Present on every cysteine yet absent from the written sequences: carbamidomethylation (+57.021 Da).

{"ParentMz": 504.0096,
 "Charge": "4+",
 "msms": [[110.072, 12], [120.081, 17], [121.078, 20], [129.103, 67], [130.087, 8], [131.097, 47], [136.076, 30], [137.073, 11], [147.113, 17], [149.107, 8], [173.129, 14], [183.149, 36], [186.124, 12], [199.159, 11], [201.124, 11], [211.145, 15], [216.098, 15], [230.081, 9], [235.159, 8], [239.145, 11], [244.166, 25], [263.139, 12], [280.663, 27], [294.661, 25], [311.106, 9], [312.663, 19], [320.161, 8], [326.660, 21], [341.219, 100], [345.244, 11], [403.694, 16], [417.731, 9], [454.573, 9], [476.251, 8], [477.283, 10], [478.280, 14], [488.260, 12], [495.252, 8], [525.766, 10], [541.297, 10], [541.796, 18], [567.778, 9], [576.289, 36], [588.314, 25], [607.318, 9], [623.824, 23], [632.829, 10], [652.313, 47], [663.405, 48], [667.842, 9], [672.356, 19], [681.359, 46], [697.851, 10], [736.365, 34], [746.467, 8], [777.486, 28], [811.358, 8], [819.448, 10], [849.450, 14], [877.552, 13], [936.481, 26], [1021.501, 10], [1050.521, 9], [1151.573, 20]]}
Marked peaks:
y(1) 147.113
y(2) 244.166
y(3) 341.219
y(4) 478.280
y(5) 607.318
y(6) 736.365
y(7) 849.450
y(8) 936.481
y(9) 1050.521
y(9)²⁺ 525.766
y(10) 1151.573
y(10)²⁺ 576.289
y(11)²⁺ 632.829
y(12)²⁺ 681.359
y(12)³⁺ 454.573
b(2) 186.124
b(6) 652.313
b(6)²⁺ 326.660
y(1)-H2O 129.103
y(1)-NH3 130.087
y(10)-NH3²⁺ 567.778
y(11)-H2O²⁺ 623.824
y(12)-H2O²⁺ 672.356
b(6)-CH4SO 588.314
int SL-CO 173.129
int PL-CO 183.149
int SL 201.124
int PL 211.145
int TN 216.098
int VY 263.139
int YM(ox) 311.106
int GVY 320.161
imm H 110.072
imm Y 136.076
Proposed peptides:
  GKGVYM(ox)PLTNSLEEHPPK (firm)
Chemical formula: C89H141N23O28S; Calculated monoisotopic mass: 2012.0037 Da; Error: +2.8 ppm; Cleavages seen: 13 of 17; Protein match: Nuclear pore complex protein NUP1 (NUP1, Q9CAF4); Taxon: Arabidopsis thaliana; Measured neutral mass: 2012.009 Da; Order taken from the database: G1-K2, G3-M6

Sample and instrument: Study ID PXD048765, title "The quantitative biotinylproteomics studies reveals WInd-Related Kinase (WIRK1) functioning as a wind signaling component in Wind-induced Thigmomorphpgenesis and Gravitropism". Sampled organism(s): Arabidopsis thaliana. The sample: material: aerial parts; treatment: wind 4 m/s for 5 min; genotype: MKK1-TurboID transgenic. The instrument in this experiment was Orbitrap Fusion Lumos.